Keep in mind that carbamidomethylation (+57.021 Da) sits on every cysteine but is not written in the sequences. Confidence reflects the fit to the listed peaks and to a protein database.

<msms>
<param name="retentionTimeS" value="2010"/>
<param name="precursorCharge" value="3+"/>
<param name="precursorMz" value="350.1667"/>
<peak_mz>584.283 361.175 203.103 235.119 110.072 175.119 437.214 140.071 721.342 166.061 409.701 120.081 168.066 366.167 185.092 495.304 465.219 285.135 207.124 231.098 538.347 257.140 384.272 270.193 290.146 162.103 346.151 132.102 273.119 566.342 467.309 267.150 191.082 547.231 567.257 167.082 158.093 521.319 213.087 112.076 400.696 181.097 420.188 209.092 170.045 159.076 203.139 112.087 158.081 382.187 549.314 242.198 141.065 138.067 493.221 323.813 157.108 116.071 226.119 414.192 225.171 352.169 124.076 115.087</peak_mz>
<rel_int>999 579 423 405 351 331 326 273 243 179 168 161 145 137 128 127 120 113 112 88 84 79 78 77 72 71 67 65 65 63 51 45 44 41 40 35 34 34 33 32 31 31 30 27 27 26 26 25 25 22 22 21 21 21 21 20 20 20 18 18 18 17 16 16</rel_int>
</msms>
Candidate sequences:
#1 TEPHFFDR (confident)
Molecular formula: C48H65N13O14
Error: +0.8 ppm
Bond coverage: 6 of 7
Protein: Heparan sulfate glucosamine 3-O-sulfotransferase 2 (HS3ST2, Q9Y278)
Position in protein: 145-152
Protein's organism: Homo sapiens
Measured neutral mass: 1047.478 Da
Order not shown by the fragments: T1-E2
Peaks accounted for: y1 (175.12) | y2 (290.15) | y3 (437.21) | y4 (584.28) | y5 (721.34) | y5++ (361.18) | y6++ (409.70) | b2 (231.10) | y1-H2O (157.11) | y1-NH3 (158.09) | y2-NH3 (273.12) | y3-NH3 (420.19) | y4-NH3 (567.26) | y5-H2O++ (352.17) | y6-H2O++ (400.70) | y7-H2O++ (465.22) | b2-H2O (213.09) | a2 (203.10) | internal-PH-CO (207.12) | internal-PH (235.12) | internal-HF-CO (257.14) | internal-HF (285.14) | internal-PHF (382.19) | internal-HFFD (547.23) | imm(H) (110.07) | imm(R-NH3) (112.09) | imm(F) (120.08)

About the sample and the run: The sample was taken from Homo sapiens. Which fragmentation method? HCD.